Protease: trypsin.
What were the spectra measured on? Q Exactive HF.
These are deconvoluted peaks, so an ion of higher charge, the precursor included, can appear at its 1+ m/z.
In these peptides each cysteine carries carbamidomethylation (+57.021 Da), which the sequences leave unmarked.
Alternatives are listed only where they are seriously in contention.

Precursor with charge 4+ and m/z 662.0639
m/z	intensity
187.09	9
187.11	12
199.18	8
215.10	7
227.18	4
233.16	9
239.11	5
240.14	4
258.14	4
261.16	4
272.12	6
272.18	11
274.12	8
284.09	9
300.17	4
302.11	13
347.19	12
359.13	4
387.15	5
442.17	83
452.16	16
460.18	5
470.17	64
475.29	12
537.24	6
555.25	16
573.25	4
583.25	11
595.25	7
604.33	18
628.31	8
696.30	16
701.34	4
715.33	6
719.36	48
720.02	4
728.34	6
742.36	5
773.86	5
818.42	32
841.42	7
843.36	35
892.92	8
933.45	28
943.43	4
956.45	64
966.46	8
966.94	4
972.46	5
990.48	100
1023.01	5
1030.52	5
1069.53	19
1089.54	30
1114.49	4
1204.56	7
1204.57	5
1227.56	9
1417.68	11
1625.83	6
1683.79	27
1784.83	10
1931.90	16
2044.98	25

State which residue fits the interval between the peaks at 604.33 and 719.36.
The gap equals 115.03 and corresponds to aspartate (D), which has a residue mass of 115.03.

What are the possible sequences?
EGDWILFTHEGGVDVGDVDEKAEK (firm, 99%)

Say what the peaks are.
| m/z | ion |
|---|---|
| 347.19 | y_3 |
| 475.29 | y_4 |
| 604.33 | y_5 |
| 719.36 | y_6 |
| 818.42 | y_7 |
| 933.45 | y_8 |
| 990.48 | y_9 |
| 1089.54 | y_10 |
| 1204.57 | y_11 |
| 1417.68 | y_14 |
| 773.86 | y_15^2 |
| 1683.79 | y_16 |
| 1784.83 | y_17 |
| 892.92 | y_17^2 |
| 1931.90 | y_18 |
| 966.46 | y_18^2 |
| 2044.98 | y_19 |
| 1023.01 | y_19^2 |
| 720.02 | y_20^3 |
| 258.14 | y_2-H2O |
| 972.46 | y_9-H2O |
| 284.09 | b_3-H2O |
| 470.17 | b_4-H2O |
| 583.25 | b_5-H2O |
| 187.11 | int VD-CO |
| 199.18 | int IL-CO |
| 215.10 | int VD |
| 227.18 | int IL |
| 233.16 | int LF-CO |
| 239.11 | int TH |
| 261.16 | int LF |
| 272.12 | int GVD |
| 272.18 | int WI-CO |
| 274.12 | int DW-CO |
| 300.17 | int WI |
| 302.11 | int DW |
| 359.13 | int GDW |
| 387.15 | int DVGD |

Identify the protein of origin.
ATP citrate synthase (VDGE_06973, A0A444SB98), residues 185 to 208; it is shared, with other genes numbering 1.

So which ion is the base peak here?
You are looking at y_9 at m/z 990.48, which corresponds to the last 9 residues (GDVDEKAEK), charge 1+.